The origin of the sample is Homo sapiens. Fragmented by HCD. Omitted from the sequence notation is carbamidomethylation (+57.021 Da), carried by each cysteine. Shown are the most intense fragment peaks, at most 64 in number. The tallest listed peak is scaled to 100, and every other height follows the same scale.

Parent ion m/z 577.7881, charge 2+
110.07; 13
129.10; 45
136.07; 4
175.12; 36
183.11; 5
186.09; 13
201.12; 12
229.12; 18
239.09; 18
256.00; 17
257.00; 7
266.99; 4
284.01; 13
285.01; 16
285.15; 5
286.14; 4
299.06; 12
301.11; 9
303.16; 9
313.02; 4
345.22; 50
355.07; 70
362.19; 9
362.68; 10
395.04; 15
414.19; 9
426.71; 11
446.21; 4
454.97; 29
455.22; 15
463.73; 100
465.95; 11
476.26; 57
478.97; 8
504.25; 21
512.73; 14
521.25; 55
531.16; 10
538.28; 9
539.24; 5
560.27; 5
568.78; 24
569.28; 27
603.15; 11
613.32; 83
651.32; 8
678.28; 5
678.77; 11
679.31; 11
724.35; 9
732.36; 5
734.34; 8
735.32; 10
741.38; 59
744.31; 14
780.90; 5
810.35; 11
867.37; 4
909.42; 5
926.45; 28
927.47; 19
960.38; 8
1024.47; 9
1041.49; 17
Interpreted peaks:
mz,ion
175.12,y1
345.22,y3
476.26,y4
613.32,y5
741.38,y6
926.45,y8
463.73,y8^2+
1041.49,y9
521.25,y9^2+
229.12,b2
286.14,b3
414.19,b4
679.31,b6
810.35,b7
867.37,b8
724.35,y6-NH3
362.68,y6-NH3^2+
426.71,y7-NH3^2+
455.22,y8-NH3^2+
512.73,y9-NH3^2+
201.12,a2
651.32,a6
568.78,precursor-H2O^2+
569.28,precursor-NH3^2+
186.09,GQ internal
301.11,DGQ internal
110.07,immonium H
Peptide candidates: {"LDGQQHMGIR": "firm"}
PTMs: none
Elemental formula: C47H79N17O15S
Explained intensity: 60%
Cleavages seen: 9 of 9
Species: Homo sapiens
Neutral mass: 1153.562 Da
Order taken from the database: none